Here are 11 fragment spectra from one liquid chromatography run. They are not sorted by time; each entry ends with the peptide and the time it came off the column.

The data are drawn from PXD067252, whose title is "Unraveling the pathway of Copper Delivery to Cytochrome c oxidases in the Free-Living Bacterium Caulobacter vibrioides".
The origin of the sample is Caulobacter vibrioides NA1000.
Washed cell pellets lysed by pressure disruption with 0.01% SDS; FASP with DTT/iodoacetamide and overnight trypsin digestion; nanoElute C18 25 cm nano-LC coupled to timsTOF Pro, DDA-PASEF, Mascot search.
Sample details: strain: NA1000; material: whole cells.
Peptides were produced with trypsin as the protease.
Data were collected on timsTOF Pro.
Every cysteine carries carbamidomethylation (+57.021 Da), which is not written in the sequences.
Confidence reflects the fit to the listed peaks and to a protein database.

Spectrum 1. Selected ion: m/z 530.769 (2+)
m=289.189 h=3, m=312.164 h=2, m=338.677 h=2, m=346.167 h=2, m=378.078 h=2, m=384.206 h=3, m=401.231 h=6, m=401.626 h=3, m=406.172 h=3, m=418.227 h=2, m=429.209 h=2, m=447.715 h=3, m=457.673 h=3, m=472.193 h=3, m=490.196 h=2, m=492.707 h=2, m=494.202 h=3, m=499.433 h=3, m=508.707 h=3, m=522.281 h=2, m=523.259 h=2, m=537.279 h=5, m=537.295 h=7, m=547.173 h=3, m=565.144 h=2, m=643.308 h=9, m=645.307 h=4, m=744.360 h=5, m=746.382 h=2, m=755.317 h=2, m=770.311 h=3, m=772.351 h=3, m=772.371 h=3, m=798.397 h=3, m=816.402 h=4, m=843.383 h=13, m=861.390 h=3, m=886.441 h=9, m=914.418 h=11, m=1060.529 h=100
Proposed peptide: RELEDEAAK
Confidence: 0.99
Ion assignments:
  289.189 y3
  418.227 y4
  643.308 b5
  772.351 b6
  843.383 b7
  914.418 b8
  755.317 b6-NH3
  1060.529 precursor
Retention time: 12.9 min

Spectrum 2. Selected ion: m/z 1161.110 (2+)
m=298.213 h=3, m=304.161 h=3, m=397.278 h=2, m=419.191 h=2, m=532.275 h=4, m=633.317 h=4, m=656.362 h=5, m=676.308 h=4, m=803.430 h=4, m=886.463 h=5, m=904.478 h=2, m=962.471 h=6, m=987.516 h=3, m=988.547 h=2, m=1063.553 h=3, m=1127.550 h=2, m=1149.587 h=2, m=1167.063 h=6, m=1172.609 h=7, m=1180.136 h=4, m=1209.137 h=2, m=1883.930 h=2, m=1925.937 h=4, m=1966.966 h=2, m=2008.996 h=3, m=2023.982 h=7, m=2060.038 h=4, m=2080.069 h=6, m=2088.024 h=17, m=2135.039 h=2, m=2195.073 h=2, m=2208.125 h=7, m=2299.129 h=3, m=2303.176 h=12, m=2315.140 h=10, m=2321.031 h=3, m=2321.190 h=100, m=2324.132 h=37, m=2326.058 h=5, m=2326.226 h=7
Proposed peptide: ALLVGSDFTTGSPLTDLTLDER
Confidence: 0.90
Ion assignments:
  304.161 y2
  419.191 y3
  532.275 y4
  633.317 y5
  962.471 y8
  1172.609 y10
  2023.982 y19
  298.213 b3
  397.278 b4
  656.362 b7
  803.430 b8
  904.478 b9
  1149.587 b12
  886.463 b9-H2O
  987.516 b10-H2O
  2321.190 precursor
Retention time: 45.7 min

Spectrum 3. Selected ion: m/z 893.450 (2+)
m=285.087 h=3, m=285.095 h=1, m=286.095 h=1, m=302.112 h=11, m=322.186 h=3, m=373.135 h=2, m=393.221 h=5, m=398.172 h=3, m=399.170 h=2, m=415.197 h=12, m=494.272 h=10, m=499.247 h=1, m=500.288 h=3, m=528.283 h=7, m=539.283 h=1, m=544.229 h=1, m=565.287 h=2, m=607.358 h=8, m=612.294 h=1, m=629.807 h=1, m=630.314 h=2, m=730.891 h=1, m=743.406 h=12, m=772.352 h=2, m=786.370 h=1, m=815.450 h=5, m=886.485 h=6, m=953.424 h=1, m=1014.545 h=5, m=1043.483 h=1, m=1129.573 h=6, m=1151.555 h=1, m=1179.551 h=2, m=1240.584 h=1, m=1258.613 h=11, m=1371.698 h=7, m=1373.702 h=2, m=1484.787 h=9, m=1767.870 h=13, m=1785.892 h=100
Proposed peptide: WDLIEDQAAHLTAFR
Confidence: 0.99
Ion assignments:
  322.186 y2
  393.221 y3
  494.272 y4
  607.358 y5
  815.450 y7
  886.485 y8
  1014.545 y9
  1129.573 y10
  565.287 y10++
  1258.613 y11
  629.807 y11++
  1371.698 y12
  1484.787 y13
  302.112 b2
  415.197 b3
  528.283 b4
  772.352 b6
  1179.551 b10
  953.424 b8-H2O
  500.288 a4
  1785.892 precursor
  373.135 int EDQ
  630.314 y11++ 13C
Retention time: 40.5 min

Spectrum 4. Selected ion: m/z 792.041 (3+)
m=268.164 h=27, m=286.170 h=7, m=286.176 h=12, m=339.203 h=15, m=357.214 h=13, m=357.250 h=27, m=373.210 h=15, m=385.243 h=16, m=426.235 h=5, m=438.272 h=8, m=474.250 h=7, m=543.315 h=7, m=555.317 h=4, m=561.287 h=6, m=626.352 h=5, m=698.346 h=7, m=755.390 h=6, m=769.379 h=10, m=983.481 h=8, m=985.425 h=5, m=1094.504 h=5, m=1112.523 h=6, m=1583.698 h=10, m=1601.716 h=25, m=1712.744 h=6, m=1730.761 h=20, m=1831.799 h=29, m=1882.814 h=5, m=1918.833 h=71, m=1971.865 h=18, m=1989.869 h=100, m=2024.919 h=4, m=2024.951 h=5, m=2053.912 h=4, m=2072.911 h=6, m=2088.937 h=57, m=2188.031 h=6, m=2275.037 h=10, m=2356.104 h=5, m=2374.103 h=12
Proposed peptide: VSVVASTEGGM[Oxidation]DIEDVAHSTPEK
Confidence: 0.99
Ion assignments:
  373.210 y3
  474.250 y4
  561.287 y5
  698.346 y6
  769.379 y7
  983.481 y9
  1112.523 y10
  1601.716 y15
  1730.761 y16
  1831.799 y17
  1918.833 y18
  1989.869 y19
  2088.937 y20
  2188.031 y21
  1094.504 y21++
  2275.037 y22
  286.176 b3
  385.243 b4
  543.315 b6
  1583.698 y15-H2O
  1712.744 y16-H2O
  1971.865 y19-H2O
  2024.951 y20-CH4SO
  268.164 b3-H2O
  438.272 b5-H2O
  626.352 b7-H2O
  755.390 b8-H2O
  357.250 a4
  2374.103 precursor
  357.214 int SVVA
Retention time: 31.0 min

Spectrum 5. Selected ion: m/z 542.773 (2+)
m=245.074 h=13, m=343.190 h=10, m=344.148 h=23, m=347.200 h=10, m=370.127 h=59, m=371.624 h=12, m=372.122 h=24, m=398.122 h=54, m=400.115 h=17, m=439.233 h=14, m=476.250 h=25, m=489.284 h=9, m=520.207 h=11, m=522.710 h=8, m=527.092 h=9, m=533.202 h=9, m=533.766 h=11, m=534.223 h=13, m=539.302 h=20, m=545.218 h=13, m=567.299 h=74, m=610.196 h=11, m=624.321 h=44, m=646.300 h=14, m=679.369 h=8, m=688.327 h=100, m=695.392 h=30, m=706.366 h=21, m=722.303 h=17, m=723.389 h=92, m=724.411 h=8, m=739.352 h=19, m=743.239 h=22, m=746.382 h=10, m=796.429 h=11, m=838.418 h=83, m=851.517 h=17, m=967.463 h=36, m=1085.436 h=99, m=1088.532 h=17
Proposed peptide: ARNPQGVDEV
Confidence: 0.99
Ion assignments:
  646.300 y6
  567.299 b5
  624.321 b6
  723.389 b7
  838.418 b8
  967.463 b9
  344.148 y3-H2O
  706.366 b7-NH3
  539.302 a5
  695.392 a7
  533.766 precursor-H2O++
Retention time: 18.3 min

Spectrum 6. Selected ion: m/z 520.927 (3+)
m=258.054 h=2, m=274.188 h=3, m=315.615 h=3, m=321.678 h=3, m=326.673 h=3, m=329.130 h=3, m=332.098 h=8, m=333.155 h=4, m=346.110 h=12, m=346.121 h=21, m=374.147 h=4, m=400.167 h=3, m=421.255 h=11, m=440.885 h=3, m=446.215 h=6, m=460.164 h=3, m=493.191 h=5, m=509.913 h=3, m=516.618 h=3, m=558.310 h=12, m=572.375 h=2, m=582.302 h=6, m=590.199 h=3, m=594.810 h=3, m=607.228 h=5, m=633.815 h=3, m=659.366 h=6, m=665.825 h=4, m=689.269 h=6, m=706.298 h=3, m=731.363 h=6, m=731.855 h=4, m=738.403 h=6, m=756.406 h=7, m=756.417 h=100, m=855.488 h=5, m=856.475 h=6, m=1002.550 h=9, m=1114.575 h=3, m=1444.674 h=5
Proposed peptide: VNCGQFVPTHFVR
Confidence: 0.99
Ion assignments:
  274.188 y2
  421.255 y3
  558.310 y4
  659.366 y5
  756.417 y6
  855.488 y7
  1002.550 y8
  731.363 y12++
  374.147 b3
  706.298 b6
  738.403 y6-H2O
  665.825 y11-NH3++
  1444.674 y12-NH3
  689.269 b6-NH3
  333.155 int GQF
  346.121 int CGQ
  460.164 int NCGQ
  582.302 int PTHFV
Retention time: 32.4 min

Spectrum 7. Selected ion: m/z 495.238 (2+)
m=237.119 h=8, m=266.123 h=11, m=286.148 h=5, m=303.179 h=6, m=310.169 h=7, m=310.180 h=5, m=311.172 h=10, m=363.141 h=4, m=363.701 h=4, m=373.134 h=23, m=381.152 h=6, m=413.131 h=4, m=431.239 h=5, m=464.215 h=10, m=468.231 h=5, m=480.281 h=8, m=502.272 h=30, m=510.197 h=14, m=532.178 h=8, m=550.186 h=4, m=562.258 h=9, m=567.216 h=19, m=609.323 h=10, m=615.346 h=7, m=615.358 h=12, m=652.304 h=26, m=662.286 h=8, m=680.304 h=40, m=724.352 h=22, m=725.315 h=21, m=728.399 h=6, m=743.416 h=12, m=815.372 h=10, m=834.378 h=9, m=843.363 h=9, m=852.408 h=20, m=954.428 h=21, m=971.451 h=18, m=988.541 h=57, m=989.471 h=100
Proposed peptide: HQDEGLYK
Confidence: 0.99
Ion assignments:
  310.180 y2
  480.281 y4
  609.323 y5
  724.352 y6
  852.408 y7
  266.123 b2
  381.152 b3
  510.197 b4
  567.216 b5
  680.304 b6
  843.363 b7
  363.141 b3-H2O
  550.186 b5-NH3
  662.286 b6-H2O
  652.304 a6
  815.372 a7
  989.471 precursor
Another precursor seems to contribute: DEQLAQQR, charge 2, m/z 494.25; its peaks: y2 303.179, b3 373.134, y3 431.239, y4 502.272, y5 615.358, y6 743.416
Retention time: 14.1 min

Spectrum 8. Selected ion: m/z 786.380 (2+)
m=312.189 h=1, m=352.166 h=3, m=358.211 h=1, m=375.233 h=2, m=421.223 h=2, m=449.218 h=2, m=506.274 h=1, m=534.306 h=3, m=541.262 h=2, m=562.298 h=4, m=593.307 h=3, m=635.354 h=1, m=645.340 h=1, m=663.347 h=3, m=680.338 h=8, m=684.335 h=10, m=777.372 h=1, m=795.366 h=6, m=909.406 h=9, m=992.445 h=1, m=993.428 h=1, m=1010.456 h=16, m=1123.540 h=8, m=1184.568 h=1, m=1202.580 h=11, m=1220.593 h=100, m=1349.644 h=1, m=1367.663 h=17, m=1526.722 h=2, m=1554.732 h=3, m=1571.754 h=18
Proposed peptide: FGFPLTNDSSMSLR
Confidence: 0.99
Ion assignments:
  375.233 y3
  506.274 y4
  593.307 y5
  680.338 y6
  795.366 y7
  909.406 y8
  1010.456 y9
  1123.540 y10
  1220.593 y11
  1367.663 y12
  684.335 y12++
  352.166 b3
  449.218 b4
  562.298 b5
  663.347 b6
  358.211 y3-NH3
  992.445 y9-H2O
  993.428 y9-NH3
  1202.580 y11-H2O
  1349.644 y12-H2O
  645.340 b6-H2O
  421.223 a4
  534.306 a5
  635.354 a6
  777.372 precursor-H2O++
  1571.754 precursor
  312.189 int PLT
  541.262 int PLTND
Retention time: 41.1 min

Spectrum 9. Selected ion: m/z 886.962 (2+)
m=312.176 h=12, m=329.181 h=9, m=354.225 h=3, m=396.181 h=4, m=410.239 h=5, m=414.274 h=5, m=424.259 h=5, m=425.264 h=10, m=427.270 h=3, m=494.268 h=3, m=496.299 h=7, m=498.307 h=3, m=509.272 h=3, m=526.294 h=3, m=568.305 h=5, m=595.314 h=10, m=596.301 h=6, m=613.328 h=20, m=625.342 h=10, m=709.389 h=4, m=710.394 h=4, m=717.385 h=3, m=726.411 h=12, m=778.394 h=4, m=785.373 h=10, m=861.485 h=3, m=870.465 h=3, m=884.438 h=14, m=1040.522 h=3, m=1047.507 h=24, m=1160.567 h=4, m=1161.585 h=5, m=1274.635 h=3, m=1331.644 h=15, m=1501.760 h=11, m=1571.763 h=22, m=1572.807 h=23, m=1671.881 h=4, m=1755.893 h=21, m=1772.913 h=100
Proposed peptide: TVAGLGNIYVCEALHR
Confidence: 0.99
Ion assignments:
  312.176 y2
  425.264 y3
  496.299 y4
  625.342 y5
  785.373 y6
  884.438 y7
  1047.507 y8
  1160.567 y9
  1274.635 y10
  1331.644 y11
  1501.760 y13
  1572.807 y14
  1671.881 y15
  329.181 b4
  613.328 b7
  726.411 b8
  778.394 y14-NH3++
  424.259 b5-H2O
  595.314 b7-H2O
  596.301 b7-NH3
  709.389 b8-NH3
  1772.913 precursor
Retention time: 37.3 min

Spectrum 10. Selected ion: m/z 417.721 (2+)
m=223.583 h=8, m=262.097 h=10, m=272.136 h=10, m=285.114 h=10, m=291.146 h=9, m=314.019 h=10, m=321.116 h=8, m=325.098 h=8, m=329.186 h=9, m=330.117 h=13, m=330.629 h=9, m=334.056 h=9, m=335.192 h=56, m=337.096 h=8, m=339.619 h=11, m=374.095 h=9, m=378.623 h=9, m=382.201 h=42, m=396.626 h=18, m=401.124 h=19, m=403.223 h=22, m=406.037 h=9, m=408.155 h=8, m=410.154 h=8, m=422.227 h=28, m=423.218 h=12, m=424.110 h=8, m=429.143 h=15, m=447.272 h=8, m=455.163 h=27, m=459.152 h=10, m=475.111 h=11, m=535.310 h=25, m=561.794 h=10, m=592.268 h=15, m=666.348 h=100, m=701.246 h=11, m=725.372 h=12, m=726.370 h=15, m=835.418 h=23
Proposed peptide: APMISSTK
Confidence: 0.99
Ion assignments:
  335.192 y3
  422.227 y4
  535.310 y5
  666.348 y6
  382.201 y7++
Retention time: 17.5 min

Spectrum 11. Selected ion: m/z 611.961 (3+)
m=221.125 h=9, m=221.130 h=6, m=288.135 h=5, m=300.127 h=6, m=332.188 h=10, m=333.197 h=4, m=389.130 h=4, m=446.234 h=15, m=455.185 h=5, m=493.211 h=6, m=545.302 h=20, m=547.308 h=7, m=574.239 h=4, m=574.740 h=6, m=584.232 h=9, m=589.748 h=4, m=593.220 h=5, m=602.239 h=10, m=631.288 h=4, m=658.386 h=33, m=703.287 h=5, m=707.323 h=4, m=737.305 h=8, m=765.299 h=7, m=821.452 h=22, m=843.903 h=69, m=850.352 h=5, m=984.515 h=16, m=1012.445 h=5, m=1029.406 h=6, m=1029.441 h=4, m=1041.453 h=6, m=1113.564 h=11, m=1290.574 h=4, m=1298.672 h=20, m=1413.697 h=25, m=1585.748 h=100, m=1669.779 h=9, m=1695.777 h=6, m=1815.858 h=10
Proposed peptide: FTGDDGKEYYLVNGQK
Confidence: 0.99
Ion assignments:
  332.188 y3
  446.234 y4
  545.302 y5
  658.386 y6
  821.452 y7
  984.515 y8
  1113.564 y9
  1298.672 y11
  1413.697 y12
  1585.748 y14
  843.903 y15++
  593.220 b6
  850.352 b8
  288.135 b3-H2O
  221.130 a2
  389.130 int TGDD
Retention time: 27.6 min